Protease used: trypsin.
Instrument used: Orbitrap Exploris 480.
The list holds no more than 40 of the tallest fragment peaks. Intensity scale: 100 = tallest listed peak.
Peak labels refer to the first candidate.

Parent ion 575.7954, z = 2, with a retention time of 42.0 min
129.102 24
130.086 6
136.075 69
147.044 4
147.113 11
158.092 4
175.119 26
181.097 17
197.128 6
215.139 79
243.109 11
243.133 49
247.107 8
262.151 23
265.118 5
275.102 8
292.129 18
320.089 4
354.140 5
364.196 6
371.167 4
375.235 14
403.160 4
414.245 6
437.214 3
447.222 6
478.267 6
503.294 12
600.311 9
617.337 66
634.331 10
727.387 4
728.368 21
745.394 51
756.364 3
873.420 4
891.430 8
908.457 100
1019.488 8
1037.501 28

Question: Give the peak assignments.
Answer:
136.075	immonium Y
158.092	y1-NH3
175.119	y1
215.139	a2
243.109	internal-QN
243.133	b2
262.151	y2
292.129	internal-YQ
364.196	y6-H2O++
371.167	internal-QNQ
375.235	y3
503.294	y4
600.311	y5-NH3
617.337	y5
727.387	y6-H2O
728.368	y6-NH3
745.394	y6
891.430	y7-NH3
908.457	y7
1019.488	y8-H2O
1037.501	y8

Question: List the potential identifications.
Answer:
1. LEYQNQISR	99%

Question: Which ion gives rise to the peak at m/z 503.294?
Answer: The peak at m/z 503.294 comes from y4, that is, the last 4 residues (QISR), charge 1+.

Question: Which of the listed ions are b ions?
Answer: b2.

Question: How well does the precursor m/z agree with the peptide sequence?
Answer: We calculate m/z 575.7962, so the error is -1.4 ppm.

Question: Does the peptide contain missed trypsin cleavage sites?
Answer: None present.